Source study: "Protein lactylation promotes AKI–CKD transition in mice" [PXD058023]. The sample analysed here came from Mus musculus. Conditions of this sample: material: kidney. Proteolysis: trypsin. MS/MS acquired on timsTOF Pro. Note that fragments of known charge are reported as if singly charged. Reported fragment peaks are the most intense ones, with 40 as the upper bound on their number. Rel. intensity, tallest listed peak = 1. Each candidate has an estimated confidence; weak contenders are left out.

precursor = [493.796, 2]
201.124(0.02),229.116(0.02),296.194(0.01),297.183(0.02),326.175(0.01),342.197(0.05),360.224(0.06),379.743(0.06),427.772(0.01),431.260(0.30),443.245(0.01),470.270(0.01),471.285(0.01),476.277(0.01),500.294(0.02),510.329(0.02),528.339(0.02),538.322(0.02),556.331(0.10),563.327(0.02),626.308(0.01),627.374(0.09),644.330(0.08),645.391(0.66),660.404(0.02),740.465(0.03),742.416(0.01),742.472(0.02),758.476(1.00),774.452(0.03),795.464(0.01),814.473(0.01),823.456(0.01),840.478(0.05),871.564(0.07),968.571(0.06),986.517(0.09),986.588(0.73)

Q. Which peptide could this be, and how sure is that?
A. DLLK[+86.0368]ANVK, probability 90%

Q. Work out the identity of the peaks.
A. 201.12 = a(2), 229.12 = b(2), 342.20 = b(3), 360.22 = y(3), 379.74 = y(6)^2, 427.77 = y(7)-NH3^2, 431.26 = y(4), 528.34 = a(4), 538.32 = b(4)-H2O, 556.33 = b(4), 627.37 = b(5), 645.39 = y(5), 758.48 = y(6), 823.46 = b(7)-NH3, 840.48 = b(7), 871.56 = y(7), 986.59 = precursor

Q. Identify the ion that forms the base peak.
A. The peak at m/z 758.476 belongs to y(6), i.e. the last 6 residues (LKANVK), charge 1+.